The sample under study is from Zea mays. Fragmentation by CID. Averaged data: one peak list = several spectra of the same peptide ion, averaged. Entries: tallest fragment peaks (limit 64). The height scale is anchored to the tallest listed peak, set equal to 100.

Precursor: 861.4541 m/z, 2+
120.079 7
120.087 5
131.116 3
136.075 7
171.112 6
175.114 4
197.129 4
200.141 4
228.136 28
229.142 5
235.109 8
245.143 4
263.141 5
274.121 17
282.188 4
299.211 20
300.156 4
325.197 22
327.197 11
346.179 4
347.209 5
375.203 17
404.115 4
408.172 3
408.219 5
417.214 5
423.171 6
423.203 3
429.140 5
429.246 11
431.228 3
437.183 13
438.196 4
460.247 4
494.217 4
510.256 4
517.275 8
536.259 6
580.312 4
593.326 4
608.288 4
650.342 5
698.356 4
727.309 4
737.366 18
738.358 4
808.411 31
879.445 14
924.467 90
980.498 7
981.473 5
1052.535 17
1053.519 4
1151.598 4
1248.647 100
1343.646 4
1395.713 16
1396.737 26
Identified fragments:
  175.114 y1 +R
  460.247 y4 +GVE
  517.275 y5 +G
  924.467 y8 +PYF
  1052.535 y9 +Q
  1151.598 y10 +V
  1248.647 y11 +P
  1395.713 y12 +F
  698.356 y12 2+
  171.112 b2 +VA
  228.136 b3 +G
  327.197 b4 +V
  200.141 a3
  299.211 a4
  197.129 internal PV
  375.203 internal AGVF
  536.259 internal QPYF
  120.079 immonium F
  136.075 immonium Y
  229.142 b3 13C
  1396.737 y12 13C
Candidates, best first:
#1 VAGVFPVQPYFGGVER [99%]
Elemental formula: C82H120N20O21
Backbone bonds with an ion: 10 of 15
Order not fixed by the main ion series: V1-A2, P9-F11, G13-E15